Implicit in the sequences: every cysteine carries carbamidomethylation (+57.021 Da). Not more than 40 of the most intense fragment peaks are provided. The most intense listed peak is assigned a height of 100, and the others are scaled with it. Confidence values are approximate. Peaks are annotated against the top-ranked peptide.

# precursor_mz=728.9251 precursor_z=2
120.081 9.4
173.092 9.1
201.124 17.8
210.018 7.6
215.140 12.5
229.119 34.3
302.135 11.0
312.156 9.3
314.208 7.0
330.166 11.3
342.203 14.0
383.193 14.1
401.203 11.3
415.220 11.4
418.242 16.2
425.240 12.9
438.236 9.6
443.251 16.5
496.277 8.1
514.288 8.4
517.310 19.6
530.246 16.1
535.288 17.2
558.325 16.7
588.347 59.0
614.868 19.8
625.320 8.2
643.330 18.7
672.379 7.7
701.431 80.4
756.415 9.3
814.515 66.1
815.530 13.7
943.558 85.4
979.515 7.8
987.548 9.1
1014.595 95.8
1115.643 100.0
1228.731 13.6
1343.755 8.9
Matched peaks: 418.242 -> y3 +RDK; 517.310 -> y4 +V; 588.347 -> y5 +A; 701.431 -> y6 +L; 814.515 -> y7 +I; 943.558 -> y8 +E; 1014.595 -> y9 +A; 1115.643 -> y10 +T; 558.325 -> y10²⁺; 1228.731 -> y11 +I; 614.868 -> y11²⁺; 1343.755 -> y12 +D; 672.379 -> y12²⁺; 229.119 -> b2 +LD; 342.203 -> b3 +I; 443.251 -> b4 +T; 514.288 -> b5 +A; 643.330 -> b6 +E; 756.415 -> b7 +I; 425.240 -> b4-H2O; 496.277 -> b5-H2O; 625.320 -> b6-H2O; 201.124 -> a2; 314.208 -> a3; 173.092 -> internal-TA; 215.140 -> internal-IT; 302.135 -> internal-TAE; 312.156 -> internal-DIT-H2O; 330.166 -> internal-DIT; 401.203 -> internal-DITA; 415.220 -> internal-ITAE
Peptide call: LDITAEILAVRDK, very strong, 99%
PTMs: none
Monoisotopic mass: 1455.8297 Da
Precursor error: +4.1 ppm
Source protein: BPI fold-containing family A member 1 (BPIFA1, Q9NP55)
Protein positions: 157-169
Species: Homo sapiens
Residues the ladder does not order: R11-K13

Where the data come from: Sample species: Homo sapiens. Proteins were cut into peptides with trypsin. Fragmentation by HCD.